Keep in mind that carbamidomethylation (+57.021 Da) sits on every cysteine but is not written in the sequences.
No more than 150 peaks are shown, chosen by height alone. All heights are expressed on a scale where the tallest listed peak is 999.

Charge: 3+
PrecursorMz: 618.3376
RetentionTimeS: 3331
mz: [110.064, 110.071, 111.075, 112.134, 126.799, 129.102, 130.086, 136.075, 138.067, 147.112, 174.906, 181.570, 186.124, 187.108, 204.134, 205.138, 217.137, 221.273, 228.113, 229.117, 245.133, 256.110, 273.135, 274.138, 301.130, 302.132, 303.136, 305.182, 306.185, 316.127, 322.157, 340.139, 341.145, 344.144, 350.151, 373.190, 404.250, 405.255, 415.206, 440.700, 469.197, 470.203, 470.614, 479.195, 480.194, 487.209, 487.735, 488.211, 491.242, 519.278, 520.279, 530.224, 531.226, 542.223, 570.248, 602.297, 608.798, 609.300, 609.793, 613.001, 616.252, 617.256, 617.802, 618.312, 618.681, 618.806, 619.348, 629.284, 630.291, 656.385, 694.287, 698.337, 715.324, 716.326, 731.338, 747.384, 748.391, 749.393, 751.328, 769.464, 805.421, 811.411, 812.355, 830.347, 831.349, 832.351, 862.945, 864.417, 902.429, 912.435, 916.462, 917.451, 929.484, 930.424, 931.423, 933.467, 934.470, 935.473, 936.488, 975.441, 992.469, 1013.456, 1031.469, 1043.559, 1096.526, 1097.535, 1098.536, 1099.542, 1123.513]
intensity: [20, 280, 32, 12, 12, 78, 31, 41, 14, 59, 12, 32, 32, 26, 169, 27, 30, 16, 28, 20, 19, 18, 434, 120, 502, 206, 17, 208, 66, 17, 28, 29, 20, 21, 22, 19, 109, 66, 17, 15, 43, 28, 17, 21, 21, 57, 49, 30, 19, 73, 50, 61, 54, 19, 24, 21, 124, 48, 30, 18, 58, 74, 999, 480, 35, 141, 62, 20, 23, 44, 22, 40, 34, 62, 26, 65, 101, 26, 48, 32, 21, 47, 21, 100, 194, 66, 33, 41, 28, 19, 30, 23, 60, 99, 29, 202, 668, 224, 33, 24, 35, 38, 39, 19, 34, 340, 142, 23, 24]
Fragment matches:
147.112 y1
656.385 y5
769.464 y6
929.484 y7
862.945 y14^2
698.337 b6
811.411 b7
805.421 b13^2
129.102 y1-H2O
130.086 y1-NH3
Peptide candidates: {"KPEDEVLICIQQRPK": "highly likely, 90%"}
Molecular formula: C80H137N23O25S
Error: +1.8 ppm
Share of listed intensity explained: 5%
Backbone bonds with an ion: 8 of 14
Protein match: Calpain-5 (CAPN5, O15484)
Protein positions: 396-410
Neutral mass: 1851.991 Da
Order not shown by the fragments: P2-V6, Q11-R13
Probably mixed in: HYWEVDVTGK [z=2] - y2 204.134, b2 301.130, y3 305.182, y4 404.250, b3 487.209, y5 519.278, b4 616.252, y7 747.384, b6 830.347, y8 933.467, y9 1096.526

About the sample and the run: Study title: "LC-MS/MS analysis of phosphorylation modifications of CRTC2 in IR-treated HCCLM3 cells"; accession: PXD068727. The sample material stems from Homo sapiens. Experimental condition: strain: HCCLM3; material: cells; treatment: ionizing irradiation; extract: CRTC2 pull-down, tryptic digest. Protease for the digest: trypsin. Which instrument and fragmentation? Orbitrap Eclipse and HCD.